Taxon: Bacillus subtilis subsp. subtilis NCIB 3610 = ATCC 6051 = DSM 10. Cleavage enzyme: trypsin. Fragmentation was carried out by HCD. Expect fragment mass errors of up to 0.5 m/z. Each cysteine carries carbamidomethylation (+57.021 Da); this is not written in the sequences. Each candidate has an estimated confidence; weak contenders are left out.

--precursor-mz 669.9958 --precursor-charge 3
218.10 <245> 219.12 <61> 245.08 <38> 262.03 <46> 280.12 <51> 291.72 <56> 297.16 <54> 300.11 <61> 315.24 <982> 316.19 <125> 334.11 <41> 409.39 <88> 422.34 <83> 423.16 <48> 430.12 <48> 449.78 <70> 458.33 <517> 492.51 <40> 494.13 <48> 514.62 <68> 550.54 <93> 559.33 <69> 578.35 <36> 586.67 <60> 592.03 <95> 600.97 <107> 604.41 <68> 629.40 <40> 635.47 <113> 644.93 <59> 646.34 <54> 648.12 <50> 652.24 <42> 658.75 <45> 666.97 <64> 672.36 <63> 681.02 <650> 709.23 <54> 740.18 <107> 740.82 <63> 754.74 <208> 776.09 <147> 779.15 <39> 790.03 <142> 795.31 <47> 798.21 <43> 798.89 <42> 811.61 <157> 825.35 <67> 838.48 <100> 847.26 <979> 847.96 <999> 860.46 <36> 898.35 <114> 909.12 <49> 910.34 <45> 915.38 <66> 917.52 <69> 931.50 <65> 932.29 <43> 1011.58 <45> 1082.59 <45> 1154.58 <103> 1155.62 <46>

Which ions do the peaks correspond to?
y2 at 218.10; y3-18 at 297.16; y3 at 315.24; b3 at 334.11; y4 at 430.12; b8^2+ at 458.33; b10^2+ at 550.54; b11^2+ at 600.97; b5-17 at 629.40; b5 at 646.34; b12^2+ at 681.02; b13^2+ at 754.74; b14^2+ at 790.03; b15^2+ at 847.26; b8-17 at 898.35; b8 at 915.38

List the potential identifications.
FADRRPGDIATCFADPAK [99%]

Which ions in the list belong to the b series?
b3, b5, b8, b10, b11, b12, b13, b14 and b15.

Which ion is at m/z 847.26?
Ion b15^2+ is the peak at m/z 847.26: the first 15 residues (FADRRPGDIATCFAD), charge 2+.

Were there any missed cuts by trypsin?
1, located after R4.